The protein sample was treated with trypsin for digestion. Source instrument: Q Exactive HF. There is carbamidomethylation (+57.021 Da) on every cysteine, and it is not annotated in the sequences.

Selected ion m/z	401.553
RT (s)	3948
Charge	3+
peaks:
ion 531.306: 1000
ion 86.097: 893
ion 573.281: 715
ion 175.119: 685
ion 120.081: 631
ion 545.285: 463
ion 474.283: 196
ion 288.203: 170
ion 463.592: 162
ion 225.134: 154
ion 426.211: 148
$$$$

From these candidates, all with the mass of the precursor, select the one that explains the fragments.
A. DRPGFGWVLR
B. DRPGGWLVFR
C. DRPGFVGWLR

Candidate C. Counting the matched b and y ions gives 4 for A, 2 for B and 6 for C.

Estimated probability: 0.99
Explained peaks:
* 175.12 = y1
* 288.20 = y2
* 474.28 = y3
* 531.31 = y4
* 426.21 = b4
* 573.28 = b5
* 545.29 = a5
* 86.10 = imm(L/I)
* 120.08 = imm(F)